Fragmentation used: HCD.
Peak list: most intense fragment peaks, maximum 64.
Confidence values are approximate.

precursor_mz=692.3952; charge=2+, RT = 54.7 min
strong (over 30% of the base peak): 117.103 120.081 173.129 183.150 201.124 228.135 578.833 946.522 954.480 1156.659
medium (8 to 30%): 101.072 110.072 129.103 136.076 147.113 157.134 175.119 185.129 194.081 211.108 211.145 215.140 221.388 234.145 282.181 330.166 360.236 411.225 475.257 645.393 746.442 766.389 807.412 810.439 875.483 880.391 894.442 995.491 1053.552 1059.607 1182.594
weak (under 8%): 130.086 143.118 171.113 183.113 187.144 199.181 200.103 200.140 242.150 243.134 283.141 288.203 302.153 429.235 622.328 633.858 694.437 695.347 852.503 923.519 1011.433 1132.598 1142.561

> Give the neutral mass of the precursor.
That works out to 1382.776 Da: (m/z − 1.00728) × 2.

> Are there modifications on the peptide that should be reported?
No modifications to list.

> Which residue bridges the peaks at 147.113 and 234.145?
The gap comes to 87.032. The residue that fits is serine (S), residue mass 87.032.

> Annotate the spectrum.
1156.659: y11 | 578.833: y11^2+ | 228.135: b2 | 946.522: y9 | 211.108: b2-17 | 129.103: y1-18 | 746.442: y7 | 875.483: y8 | 1059.607: y10 | 282.181: int. PLA | 234.145: y2 | 147.113: y1 | 645.393: y6 | 411.225: int. PLAE | 101.072: Q immonium | 633.858: y12-18^2+ | 130.086: y1-17 | 200.140: a2

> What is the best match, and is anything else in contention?
VQPLAETGLQLSK
Probability: 99%

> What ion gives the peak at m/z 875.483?
m/z: 875.483 | Ion: y8 | Description: the last 8 residues (ETGLQLSK), charge 1+

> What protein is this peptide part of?
Acyl-CoA dehydrogenase family member 11 (ACAD11, Q709F0), residues 344 to 356.

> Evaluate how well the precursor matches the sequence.
The calculated m/z is 692.3957, so the error is -0.8 ppm.